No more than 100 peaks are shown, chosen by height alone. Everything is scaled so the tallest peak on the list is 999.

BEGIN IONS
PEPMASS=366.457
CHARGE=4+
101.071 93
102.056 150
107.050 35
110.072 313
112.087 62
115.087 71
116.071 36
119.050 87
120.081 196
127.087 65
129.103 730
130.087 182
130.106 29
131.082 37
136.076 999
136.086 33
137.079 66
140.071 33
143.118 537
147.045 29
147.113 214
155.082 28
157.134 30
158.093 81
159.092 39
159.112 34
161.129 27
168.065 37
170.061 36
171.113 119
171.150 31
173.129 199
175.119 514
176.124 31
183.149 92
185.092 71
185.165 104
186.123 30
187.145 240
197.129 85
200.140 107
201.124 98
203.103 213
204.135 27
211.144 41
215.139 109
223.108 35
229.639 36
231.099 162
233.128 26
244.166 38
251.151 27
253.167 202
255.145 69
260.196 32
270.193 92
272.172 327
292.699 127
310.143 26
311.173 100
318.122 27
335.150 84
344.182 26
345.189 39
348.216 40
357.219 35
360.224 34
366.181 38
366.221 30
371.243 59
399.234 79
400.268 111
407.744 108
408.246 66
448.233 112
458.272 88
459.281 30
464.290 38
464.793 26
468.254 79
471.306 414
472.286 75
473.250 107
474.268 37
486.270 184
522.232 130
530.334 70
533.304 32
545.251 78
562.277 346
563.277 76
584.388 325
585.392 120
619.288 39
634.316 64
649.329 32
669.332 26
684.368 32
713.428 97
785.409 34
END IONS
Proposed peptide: LRESYTELAKPR
Match probability: 0.99
Formula: C64H107N19O20; Calculated monoisotopic mass: 1461.7940 Da; Share of listed intensity explained: 42%; Bond coverage: 10 of 11; Protein's organism: Neurospora crassa; Precursor neutral mass: 1461.799 Da; Stretches of unproven order: L1-R2
Matched peaks: y1 at 175.12, y2 at 272.17, y3 at 400.27, y4 at 471.31, y5 at 584.39, y5^2 at 292.70, y6 at 713.43, y6^2 at 357.22, y7^2 at 407.74, b2 at 270.19, b3 at 399.23, b4 at 486.27, b5 at 649.33, y1-NH3 at 158.09, y2-NH3 at 255.15, y6-H2O^2 at 348.22, b2-NH3 at 253.17, b2-NH3^2 at 127.09, b4-H2O at 468.25, a3 at 371.24, a4 at 458.27, internal TEL at 344.18, Imm-E at 102.06, Imm-R-NH3 at 112.09, Imm-Y at 136.08, Imm-Y iso1 at 137.08, y1 iso1 at 176.12, y7^2 iso1 at 408.25, y5 iso1 at 585.39

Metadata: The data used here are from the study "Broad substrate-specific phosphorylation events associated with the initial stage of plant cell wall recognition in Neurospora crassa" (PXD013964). This one is from Neurospora crassa. The peptides come from proteins digested with trypsin. MS used: Q Exactive.